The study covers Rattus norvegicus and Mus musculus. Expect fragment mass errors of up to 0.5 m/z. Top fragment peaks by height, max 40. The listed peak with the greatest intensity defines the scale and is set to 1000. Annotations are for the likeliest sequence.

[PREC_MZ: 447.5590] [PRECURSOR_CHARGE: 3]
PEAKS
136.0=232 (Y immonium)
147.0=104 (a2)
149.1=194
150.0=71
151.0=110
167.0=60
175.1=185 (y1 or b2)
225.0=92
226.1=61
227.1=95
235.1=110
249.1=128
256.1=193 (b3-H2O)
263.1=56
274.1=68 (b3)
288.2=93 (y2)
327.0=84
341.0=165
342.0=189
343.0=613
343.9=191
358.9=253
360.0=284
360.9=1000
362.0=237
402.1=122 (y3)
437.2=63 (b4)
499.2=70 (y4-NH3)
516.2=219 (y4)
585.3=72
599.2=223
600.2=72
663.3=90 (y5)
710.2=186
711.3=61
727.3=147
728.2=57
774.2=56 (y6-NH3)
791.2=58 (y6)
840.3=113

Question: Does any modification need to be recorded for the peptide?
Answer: Yes, the peptide carries oxidation on M7.

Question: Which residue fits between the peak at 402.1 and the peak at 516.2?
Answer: Gap 114.1: asparagine (N), residue mass 114.0.

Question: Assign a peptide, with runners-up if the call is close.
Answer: SSVYLQM[Oxidation]NNLR [99%]

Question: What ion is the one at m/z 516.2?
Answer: The ion observed at m/z 516.2 is y4. It represents the last 4 residues (NNLR), charge 1+.

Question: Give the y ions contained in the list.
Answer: y2, y3, y4, y5 and y6.

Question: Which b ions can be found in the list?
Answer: b3 and b4.